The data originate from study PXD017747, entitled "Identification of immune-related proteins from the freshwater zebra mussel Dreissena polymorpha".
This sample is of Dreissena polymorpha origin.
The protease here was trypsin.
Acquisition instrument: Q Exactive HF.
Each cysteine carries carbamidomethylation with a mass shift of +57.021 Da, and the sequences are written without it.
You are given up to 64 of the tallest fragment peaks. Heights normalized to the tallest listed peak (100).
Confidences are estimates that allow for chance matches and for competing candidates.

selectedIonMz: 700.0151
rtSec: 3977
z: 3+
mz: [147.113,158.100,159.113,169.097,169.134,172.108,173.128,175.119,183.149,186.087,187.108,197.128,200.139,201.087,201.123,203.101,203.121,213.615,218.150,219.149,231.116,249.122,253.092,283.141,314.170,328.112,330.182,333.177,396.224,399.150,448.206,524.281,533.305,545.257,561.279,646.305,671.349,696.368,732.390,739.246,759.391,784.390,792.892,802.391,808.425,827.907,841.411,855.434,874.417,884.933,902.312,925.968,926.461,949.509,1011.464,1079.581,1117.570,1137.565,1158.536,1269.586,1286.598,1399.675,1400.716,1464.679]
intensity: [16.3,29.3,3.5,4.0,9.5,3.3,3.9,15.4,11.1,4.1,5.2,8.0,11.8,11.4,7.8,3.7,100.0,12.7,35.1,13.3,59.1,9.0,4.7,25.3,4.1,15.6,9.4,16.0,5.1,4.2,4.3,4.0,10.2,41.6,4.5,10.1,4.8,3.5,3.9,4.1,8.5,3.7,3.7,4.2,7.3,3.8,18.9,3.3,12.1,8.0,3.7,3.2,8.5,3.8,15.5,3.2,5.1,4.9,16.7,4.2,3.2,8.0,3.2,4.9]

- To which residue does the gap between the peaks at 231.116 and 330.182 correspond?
  Observed 99.066, residue mass 99.068, matched to valine (V).

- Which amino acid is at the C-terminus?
  Lysine, symbol K.

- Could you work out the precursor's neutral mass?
  2097.023 Da, which is the difference m/z − 1.00728 multiplied by 3.

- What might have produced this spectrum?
  - MVVSPGQLQFHDLTPDDAK (prob. 0.99)

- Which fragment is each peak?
  147.113 y1
218.150 y2
333.177 y3
448.206 y4
545.257 y5
646.305 y6
759.391 y7
874.417 y8
1011.464 y9
1158.536 y10
1286.598 y11
1399.675 y12
792.892 y14++
841.411 y15++
884.933 y16++
231.116 b2
330.182 b3
200.139 y2-H2O
201.123 y2-NH3
1269.586 y11-NH3
203.121 a2
159.113 internal-VS-CO
169.097 internal-VS-H2O
186.087 internal-GQ
187.108 internal-VS
253.092 internal-HD
283.141 internal-PGQ
328.112 internal-PDD
396.224 internal-PGQL
399.150 internal-PDDA
524.281 internal-PGQLQ
671.349 internal-PGQLQF